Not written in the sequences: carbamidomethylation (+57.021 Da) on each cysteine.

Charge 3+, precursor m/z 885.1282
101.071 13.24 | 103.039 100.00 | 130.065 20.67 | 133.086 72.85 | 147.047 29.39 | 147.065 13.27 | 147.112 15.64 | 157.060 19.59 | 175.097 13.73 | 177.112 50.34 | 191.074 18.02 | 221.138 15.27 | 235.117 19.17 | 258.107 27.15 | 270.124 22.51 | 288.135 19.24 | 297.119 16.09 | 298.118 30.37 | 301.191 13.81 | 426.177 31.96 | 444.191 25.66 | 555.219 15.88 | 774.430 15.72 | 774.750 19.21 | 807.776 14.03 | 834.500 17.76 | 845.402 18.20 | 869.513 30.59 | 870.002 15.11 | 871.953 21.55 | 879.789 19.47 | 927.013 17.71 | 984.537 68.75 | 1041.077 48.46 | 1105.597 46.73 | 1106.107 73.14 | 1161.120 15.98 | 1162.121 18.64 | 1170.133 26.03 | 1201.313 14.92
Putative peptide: EWQELDDAEK[+114.0429]VQREPLLTLVK (0.65); else EWQELDDAEKVQREPLLTLVK[+114.0429] (0.25)
Too few site-determining ions to place the modification firmly.
Protein: 26S proteasome non-ATPase regulatory subunit 2 (PSMD2, Q13200)
Location: 169-189
Neutral mass: 2652.363 Da
Annotated peaks (first sequence):
imm(Q)	101.071
y1	147.112
a2	288.135
b2-18	298.118
b3-18	426.177
b3	444.191
b4-18	555.219
y14^2+	869.513
y15^2+	927.013
y16^2+	984.537
y17^2+	1041.077
y18^2+	1105.597
y18^2+ isotope	1106.107
y19-17^2+	1161.120

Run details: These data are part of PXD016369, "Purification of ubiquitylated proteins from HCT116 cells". Origin (species): Homo sapiens. Sample details: strain: HCT116; material: cells; health: colon carcinoma; treatment: untreated; dose: 0 M; time: 0 min; extract: di-Gly peptide enrichment of TUBE-captured ubiquitylated proteins. Digest: trypsin. Source instrument: Q Exactive.